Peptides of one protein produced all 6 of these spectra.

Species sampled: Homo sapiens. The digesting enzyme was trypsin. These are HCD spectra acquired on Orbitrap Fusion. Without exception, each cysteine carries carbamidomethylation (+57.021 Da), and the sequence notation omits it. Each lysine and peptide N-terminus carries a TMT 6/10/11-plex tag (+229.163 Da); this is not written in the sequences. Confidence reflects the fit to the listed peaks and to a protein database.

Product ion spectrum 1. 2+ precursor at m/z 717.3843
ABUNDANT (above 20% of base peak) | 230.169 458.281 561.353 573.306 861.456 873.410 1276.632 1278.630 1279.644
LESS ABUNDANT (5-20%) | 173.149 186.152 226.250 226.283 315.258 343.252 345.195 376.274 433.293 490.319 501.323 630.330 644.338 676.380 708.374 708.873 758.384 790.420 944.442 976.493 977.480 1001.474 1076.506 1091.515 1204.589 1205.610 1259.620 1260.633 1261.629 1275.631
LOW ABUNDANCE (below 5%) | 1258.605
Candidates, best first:
1) LDDANDAGGK (0.99)
Matched peaks:
y1	376.27
y2	433.29
y3	490.32
y4	561.35
y5	676.38
y6	790.42
y7	861.46
y8	976.49
y9	1091.52
b1	343.25
b2	458.28
b3	573.31
b4	644.34
b5	758.38
b6	873.41
b7	944.44
b8	1001.47
a1	315.26
p-H2O²⁺	708.37
p-NH3²⁺	708.87
whole tag	230.17

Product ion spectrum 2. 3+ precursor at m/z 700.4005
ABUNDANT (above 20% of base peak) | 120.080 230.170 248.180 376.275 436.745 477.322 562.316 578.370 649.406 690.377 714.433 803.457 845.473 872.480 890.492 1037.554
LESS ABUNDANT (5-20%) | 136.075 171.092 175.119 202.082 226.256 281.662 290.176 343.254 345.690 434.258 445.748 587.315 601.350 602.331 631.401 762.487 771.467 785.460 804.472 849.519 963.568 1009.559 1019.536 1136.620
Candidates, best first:
1) GFQQISFVNSIATTK (0.99)
Matched peaks:
y1	376.28
y2	477.32
y3	578.37
y4	649.41
y5	762.49
y6	849.52
y7	963.57
b2	434.26
b3	562.32
b4	690.38
b5	803.46
b6	890.49
b7	1037.55
b8	1136.62
y4-H2O	631.40
b6-H2O	872.48
b7-H2O	1019.54
a7	1009.56
internal NS	202.08
imm. F	120.08
whole tag	230.17

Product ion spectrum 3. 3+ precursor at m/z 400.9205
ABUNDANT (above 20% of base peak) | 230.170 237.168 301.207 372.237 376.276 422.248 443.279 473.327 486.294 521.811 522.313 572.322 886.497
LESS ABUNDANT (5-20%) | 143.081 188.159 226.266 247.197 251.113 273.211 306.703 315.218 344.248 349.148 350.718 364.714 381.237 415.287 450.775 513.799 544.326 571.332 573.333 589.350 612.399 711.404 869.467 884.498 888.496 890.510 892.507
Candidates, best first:
1) AAAERPK (0.99)
Matched peaks:
y1	376.28
y2	473.33
y2²⁺	237.17
y3²⁺	315.22
y6²⁺	450.78
b1	301.21
b2	372.24
b3	443.28
b4	572.32
b5²⁺	364.71
y3-NH3	612.40
y3-NH3²⁺	306.70
b5-NH3	711.40
a1	273.21
a2	344.25
a3	415.29
a4	544.33
internal AA	143.08
whole tag	230.17

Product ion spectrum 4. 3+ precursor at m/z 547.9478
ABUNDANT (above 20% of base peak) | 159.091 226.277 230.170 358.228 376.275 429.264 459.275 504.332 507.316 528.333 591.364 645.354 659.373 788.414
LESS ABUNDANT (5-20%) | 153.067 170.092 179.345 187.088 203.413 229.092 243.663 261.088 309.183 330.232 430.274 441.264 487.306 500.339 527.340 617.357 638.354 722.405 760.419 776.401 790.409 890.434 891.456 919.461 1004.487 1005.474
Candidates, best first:
1) QTWMNNMMK (0.99)
Matched peaks:
y1	376.28
y2	507.32
y3	638.35
b1	358.23
b2	459.28
b3	645.35
b4	776.40
b5	890.43
b6	1004.49
b2-H2O	441.26
a1	330.23
a3	617.36
imm. W	159.09
whole tag	230.17

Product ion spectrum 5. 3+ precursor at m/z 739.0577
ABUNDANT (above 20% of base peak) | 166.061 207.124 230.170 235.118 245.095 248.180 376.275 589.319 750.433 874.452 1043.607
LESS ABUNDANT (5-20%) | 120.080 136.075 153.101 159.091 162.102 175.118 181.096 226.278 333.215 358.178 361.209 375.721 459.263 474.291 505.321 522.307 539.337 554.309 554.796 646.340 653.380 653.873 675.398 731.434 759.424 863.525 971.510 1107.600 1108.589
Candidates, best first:
1) MLDGLDPHPM[Oxidation]LPNYK (0.99)
Matched peaks:
y1	376.28
y2	539.34
y3	653.38
y4	750.43
y4²⁺	375.72
y5	863.53
y7	1107.60
y7²⁺	554.31
b1	361.21
b2	474.29
b3	589.32
b4	646.34
b5	759.42
b6	874.45
b7	971.51
y2-NH3	522.31
y7-CH4SO	1043.61
a1	333.22
a5	731.43
internal PH-CO	207.12
internal PH	235.12
internal PM[Oxidation]	245.10
internal PM[Oxidation]L	358.18
imm. Y	136.08
whole tag	230.17

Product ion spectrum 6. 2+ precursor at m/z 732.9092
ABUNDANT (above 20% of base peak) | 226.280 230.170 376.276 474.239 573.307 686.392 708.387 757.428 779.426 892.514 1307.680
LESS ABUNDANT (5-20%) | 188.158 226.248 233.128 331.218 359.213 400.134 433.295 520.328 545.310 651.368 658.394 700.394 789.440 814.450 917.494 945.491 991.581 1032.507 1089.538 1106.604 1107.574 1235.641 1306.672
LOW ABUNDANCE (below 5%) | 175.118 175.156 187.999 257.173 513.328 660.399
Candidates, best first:
1) EDVLAGMSGK (0.99)
Matched peaks:
y1	376.28
y2	433.30
y3	520.33
y4	651.37
y5	708.39
y6	779.43
y7	892.51
y8	991.58
y9	1106.60
b1	359.21
b2	474.24
b3	573.31
b4	686.39
b5	757.43
b6	814.45
b7	945.49
b9	1089.54
a1	331.22
a3	545.31
a4	658.39
a7	917.49
whole tag	230.17

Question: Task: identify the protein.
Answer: DNA topoisomerase 2-beta (TOP2B, Q02880).